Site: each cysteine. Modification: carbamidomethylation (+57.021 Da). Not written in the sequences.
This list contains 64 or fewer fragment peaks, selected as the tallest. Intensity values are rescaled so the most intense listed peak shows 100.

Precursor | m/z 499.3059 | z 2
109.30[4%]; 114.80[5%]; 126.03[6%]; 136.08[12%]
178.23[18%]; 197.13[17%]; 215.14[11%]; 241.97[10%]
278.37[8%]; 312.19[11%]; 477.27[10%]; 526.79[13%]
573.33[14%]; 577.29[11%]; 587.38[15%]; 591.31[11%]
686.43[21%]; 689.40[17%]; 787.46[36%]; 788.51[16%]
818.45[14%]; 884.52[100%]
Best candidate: LPTLANQLK
Posterior probability: 99%
Calculated monoisotopic mass: 996.5968 Da; Share of listed intensity explained: 55%; Protein: SD06626p (Chro, Q8T9D1); Position in protein: 168-176; Stretches of unproven order: A5-K9
Assignments: 573.33: y5; 686.43: y6; 787.46: y7; 884.52: y8; 312.19: b3; 197.13: internal-TL-H2O; 215.14: internal-TL

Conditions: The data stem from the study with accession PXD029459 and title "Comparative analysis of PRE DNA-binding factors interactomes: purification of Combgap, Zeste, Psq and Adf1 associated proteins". Origin (species): Drosophila melanogaster. Cleaved with trypsin. The mass spectrometer was Orbitrap Fusion Lumos.